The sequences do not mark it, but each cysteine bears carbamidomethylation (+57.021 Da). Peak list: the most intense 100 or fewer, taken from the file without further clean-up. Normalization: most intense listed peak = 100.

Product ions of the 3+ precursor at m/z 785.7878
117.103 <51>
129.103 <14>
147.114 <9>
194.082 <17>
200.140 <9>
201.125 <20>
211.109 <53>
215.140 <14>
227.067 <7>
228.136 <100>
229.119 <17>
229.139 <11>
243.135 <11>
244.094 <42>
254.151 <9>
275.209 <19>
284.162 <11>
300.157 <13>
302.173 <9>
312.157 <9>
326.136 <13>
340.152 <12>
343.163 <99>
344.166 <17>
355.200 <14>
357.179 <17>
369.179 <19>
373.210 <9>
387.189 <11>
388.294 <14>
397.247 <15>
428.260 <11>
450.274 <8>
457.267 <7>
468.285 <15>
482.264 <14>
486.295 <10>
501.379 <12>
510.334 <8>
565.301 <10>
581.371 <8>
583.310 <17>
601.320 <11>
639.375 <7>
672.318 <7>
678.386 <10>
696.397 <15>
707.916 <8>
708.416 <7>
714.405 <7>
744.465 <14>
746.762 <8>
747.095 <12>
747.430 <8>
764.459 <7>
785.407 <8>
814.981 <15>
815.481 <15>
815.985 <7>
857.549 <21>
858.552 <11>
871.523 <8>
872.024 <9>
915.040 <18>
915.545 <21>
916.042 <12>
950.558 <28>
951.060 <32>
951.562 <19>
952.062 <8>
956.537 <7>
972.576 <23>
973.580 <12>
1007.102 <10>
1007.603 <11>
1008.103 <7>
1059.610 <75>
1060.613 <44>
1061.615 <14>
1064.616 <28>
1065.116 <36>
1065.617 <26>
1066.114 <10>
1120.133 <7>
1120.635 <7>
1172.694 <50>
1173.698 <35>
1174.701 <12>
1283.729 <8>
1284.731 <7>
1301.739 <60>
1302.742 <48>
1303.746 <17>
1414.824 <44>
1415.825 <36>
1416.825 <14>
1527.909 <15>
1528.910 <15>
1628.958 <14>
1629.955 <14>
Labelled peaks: y1 +K (147.11), y2 +K (275.21), y3 +L (388.29), y4 +L (501.38), y6 +NE (744.47), y7 +L (857.55), y8 +D (972.58), y9 +S (1059.61), y10 +I (1172.69), y11 +E (1301.74), y12 +L (1414.82), y12(2+) (707.92), y13 +L (1527.91), y13(2+) (764.46), y14 +T (1628.96), y14(2+) (814.98), y15(2+) +L (871.52), y16(2+) +S (915.04), y17(2+) +A (950.56), y18(2+) +I (1007.10), y19(2+) +D (1064.62), b2 +VQ (228.14), b3 +D (343.16), y1-H2O (129.10), y11-H2O (1283.73), y20-NH3(2+) (1120.13), b2-NH3 (211.11), b3-NH3 (326.14), a2 (200.14), int SL (201.13), int LT (215.14), int DI (229.12), int LE (243.14), int QD (244.09), int SLT-H2O (284.16), int DIA (300.16), int SLT (302.17), int QDI (357.18), int ASLT (373.21), int DIAS (387.19), int TLLE (457.27), b2 M+1 (229.14), b3 M+1 (344.17), y12(2+) M+1 (708.42), y14(2+) M+1 (815.48), y14(2+) M+2 (815.99), y7 M+1 (858.55), y15(2+) M+1 (872.02), y16(2+) M+1 (915.55), y16(2+) M+2 (916.04), y17(2+) M+1 (951.06), y17(2+) M+2 (951.56), y17(2+) M+3 (952.06), y8 M+1 (973.58), y18(2+) M+1 (1007.60), y18(2+) M+2 (1008.10), y9 M+1 (1060.61), y9 M+2 (1061.62), y19(2+) M+1 (1065.12), y19(2+) M+2 (1065.62), y19(2+) M+3 (1066.11), y20-NH3(2+) M+1 (1120.64), y10 M+1 (1173.70), y10 M+2 (1174.70), y11-H2O M+1 (1284.73), y11 M+1 (1302.74), y11 M+2 (1303.75), y12 M+1 (1415.83), y12 M+2 (1416.83), y13 M+1 (1528.91), y14 M+1 (1629.96)
Candidate peptides: {"VQDIASLTLLEISDLNELLKK": "99%"}
Modified residues: none; Formula: C105H183N25O35; Calculated mass: 2354.3308 Da; Matched intensity: 81%; Bond coverage: 18 of 20; Organism: Homo sapiens; Stretches of unproven order: V1-Q2, N16-E17

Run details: The sample derives from Homo sapiens. The peptide ions were fragmented by HCD.